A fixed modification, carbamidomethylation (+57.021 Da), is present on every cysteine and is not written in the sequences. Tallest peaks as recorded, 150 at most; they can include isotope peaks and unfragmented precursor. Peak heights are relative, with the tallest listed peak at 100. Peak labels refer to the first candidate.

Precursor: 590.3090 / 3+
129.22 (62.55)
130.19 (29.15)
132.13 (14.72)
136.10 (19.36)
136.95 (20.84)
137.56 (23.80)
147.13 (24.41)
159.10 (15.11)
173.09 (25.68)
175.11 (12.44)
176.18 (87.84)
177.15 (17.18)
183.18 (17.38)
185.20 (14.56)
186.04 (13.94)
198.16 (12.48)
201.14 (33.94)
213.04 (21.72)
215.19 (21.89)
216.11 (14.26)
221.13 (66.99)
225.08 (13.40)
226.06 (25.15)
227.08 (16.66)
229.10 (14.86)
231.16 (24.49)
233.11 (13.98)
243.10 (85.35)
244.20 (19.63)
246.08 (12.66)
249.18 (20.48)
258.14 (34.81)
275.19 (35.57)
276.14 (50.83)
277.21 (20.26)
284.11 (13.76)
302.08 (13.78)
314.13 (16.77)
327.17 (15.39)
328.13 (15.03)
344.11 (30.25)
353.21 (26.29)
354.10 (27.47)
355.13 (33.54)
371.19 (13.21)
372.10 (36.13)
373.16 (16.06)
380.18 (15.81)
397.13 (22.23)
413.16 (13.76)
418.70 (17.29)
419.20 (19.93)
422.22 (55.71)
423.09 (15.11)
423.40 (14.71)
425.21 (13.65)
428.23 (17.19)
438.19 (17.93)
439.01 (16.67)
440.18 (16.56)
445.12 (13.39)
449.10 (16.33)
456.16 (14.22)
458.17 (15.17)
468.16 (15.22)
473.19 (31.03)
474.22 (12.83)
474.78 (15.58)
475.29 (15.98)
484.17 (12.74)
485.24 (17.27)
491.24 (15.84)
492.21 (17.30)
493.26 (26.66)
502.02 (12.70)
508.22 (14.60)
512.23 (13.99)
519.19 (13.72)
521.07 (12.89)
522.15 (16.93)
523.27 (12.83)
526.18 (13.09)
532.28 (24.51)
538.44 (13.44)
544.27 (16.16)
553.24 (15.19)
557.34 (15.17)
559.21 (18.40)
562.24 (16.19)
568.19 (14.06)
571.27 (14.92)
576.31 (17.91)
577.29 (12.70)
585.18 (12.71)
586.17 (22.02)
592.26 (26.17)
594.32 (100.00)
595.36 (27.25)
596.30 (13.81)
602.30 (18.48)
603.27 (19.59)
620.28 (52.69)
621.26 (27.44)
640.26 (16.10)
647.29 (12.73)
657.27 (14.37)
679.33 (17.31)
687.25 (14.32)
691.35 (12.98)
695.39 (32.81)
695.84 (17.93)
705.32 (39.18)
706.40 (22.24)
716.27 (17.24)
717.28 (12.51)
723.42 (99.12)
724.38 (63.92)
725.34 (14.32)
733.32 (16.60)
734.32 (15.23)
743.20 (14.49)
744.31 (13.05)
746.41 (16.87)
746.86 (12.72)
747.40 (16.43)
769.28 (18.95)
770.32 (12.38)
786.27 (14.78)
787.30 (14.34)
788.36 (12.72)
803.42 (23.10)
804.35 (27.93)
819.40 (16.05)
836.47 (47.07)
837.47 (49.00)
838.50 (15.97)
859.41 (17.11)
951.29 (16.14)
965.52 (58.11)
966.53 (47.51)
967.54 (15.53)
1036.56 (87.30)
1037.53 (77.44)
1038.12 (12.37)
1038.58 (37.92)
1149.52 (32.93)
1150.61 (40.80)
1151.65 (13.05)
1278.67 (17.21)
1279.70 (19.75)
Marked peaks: 147.13 [y1 +K]; 275.19 [y2 +K]; 422.22 [y3 +F]; 493.26 [y4 +A]; 594.32 [y5 +T]; 723.42 [y6 +E]; 836.47 [y7 +I]; 418.70 [y7++]; 965.52 [y8 +E]; 1036.56 [y9 +A]; 1149.52 [y10 +I]; 1278.67 [y11 +E]; 249.18 [b2 +FT]; 491.24 [b4 +NQ]; 620.28 [b5 +E]; 733.32 [b6 +I]; 804.35 [b7 +A]; 475.29 [y4-H2O]; 576.31 [y5-H2O]; 473.19 [b4-H2O]; 603.27 [b5-NH3]; 716.27 [b6-NH3]; 221.13 [a2]; 423.09 [y3 13C]; 595.36 [y5 13C]; 621.26 [b5 13C]
Likeliest peptide: FTNQEIAEIETAFKK
Confidence in the match: 99%
Mods: none
Molecular formula: C80H125N19O26
Monoisotopic mass: 1767.9043 Da
Precursor mass error: +0.5 ppm
Share of listed intensity explained: 27%
Backbone bonds with an ion: 12 of 14
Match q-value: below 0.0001
Protein's organism: Trichodesmium erythraeum
Order taken from the database: F1-T2, N3-Q4

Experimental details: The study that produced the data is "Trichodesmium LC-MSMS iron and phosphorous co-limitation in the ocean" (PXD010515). Sample: Trichodesmium erythraeum IMS101. Experimental condition: strain: IMS101. Peptides were produced with trypsin as the protease. Measured on Orbitrap Fusion. Fragment masses are of low resolution, good to about 0.5 m/z.